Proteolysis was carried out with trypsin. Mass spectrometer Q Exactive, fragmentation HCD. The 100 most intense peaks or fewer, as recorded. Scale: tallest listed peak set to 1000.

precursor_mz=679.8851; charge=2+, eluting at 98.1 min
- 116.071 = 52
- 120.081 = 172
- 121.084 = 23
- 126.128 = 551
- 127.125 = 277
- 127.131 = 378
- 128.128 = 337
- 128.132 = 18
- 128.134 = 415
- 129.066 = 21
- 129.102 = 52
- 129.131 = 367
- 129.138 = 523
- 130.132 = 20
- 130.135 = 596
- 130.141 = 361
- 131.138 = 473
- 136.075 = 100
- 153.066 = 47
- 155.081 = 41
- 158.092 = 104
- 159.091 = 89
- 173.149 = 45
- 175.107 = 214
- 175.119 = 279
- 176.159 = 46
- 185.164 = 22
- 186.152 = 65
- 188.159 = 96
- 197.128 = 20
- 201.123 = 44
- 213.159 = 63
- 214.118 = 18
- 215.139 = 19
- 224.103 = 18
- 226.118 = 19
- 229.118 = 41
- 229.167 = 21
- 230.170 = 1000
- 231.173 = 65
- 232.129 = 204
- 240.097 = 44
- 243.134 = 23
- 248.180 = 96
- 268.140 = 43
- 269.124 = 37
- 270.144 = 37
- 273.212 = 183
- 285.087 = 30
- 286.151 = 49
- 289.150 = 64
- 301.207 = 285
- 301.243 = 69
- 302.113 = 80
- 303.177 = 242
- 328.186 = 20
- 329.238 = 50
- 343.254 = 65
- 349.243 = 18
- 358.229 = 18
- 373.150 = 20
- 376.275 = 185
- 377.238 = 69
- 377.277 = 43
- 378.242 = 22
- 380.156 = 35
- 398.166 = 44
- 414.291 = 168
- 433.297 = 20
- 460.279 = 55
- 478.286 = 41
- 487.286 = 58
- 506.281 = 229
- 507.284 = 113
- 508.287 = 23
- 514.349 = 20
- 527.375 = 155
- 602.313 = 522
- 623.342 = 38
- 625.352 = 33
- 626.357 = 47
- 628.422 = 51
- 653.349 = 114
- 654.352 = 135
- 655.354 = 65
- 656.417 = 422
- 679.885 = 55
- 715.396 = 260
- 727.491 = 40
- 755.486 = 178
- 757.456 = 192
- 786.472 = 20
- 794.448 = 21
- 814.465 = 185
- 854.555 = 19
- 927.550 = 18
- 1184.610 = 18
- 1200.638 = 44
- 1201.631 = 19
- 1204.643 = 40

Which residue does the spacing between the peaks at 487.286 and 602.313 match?
They sit 115.027 apart, and that matches aspartate (D) (residue mass 115.027).

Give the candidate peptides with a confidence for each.
[TMT6plex]-AWDLVIEQR, probability 0.99

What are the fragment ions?
reporter ion: 126.128
reporter ion: 127.125
reporter ion: 127.131
reporter ion: 128.128
reporter ion: 128.132
reporter ion: 128.134
reporter ion: 129.131
reporter ion: 129.138
reporter ion: 130.132
reporter ion: 130.135
reporter ion: 130.141
reporter ion: 131.138
y_1-NH3: 158.092
W immonium: 159.091
y_1: 175.119
cleaved tag: 230.170
cleaved tag isotope: 231.173
a_1: 273.212
y_2-NH3: 286.151
b_1: 301.207
y_2: 303.177
DLV internal: 328.186
b_2: 487.286
b_3: 602.313
y_5-H2O: 626.357
precursor++: 679.885
b_4: 715.396
y_6: 757.456
a_5: 786.472
b_5: 814.465
b_6: 927.550